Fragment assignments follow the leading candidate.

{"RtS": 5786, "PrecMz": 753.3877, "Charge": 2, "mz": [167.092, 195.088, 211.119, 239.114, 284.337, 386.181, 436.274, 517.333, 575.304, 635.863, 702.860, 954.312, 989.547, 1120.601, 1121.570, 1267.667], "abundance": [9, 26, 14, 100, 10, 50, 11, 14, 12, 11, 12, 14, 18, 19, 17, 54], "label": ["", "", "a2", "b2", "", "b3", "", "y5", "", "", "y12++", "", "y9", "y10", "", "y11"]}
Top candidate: THFMEITETGLVK, good, 90%
Elemental formula: C67H108N16O21S
Precursor error: +0.9 ppm
Intensity explained: 72%
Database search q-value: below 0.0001
Protein: KaiC domain-containing protein (aq_204, O66582)
Location: 275-287
Protein's organism: Aquifex aeolicus
Measured neutral mass: 1504.761 Da
Order taken from the database: E5-E8, T9-K13

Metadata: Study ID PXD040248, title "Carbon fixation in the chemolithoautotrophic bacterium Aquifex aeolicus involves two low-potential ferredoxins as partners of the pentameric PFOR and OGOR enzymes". Biological source: Aquifex aeolicus. Experimental condition: strain: VF5; material: cells; medium: SME mineral medium with H2/CO2 and thiosulfate; time: late exponential phase; extract: soluble fraction. The peptides result from digestion with trypsin. Which instrument and fragmentation? Q Exactive and HCD.